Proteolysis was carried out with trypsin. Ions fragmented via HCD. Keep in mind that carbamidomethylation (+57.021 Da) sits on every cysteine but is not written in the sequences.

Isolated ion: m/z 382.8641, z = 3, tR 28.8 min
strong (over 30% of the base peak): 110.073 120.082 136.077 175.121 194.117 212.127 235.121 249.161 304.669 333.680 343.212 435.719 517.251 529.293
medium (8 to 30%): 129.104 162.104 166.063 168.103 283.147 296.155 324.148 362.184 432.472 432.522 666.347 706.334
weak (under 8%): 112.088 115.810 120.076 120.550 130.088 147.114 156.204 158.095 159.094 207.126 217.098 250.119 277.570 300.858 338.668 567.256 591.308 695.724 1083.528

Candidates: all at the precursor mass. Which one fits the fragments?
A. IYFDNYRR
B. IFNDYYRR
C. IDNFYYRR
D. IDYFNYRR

A, which is IYFDNYRR. Matching b and y ions: 5 for A, 2 for B, 2 for C and 3 for D.

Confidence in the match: 0.99
Marked peaks: y1 175.121, y4(2+) 304.669, y5(2+) 362.184, y6(2+) 435.719, y7(2+) 517.251, y1-NH3 158.095, y4-NH3 591.308, y4-NH3(2+) 296.155, y5-NH3 706.334, a2 249.161, immonium R-NH3 112.088, immonium F 120.082, immonium Y 136.077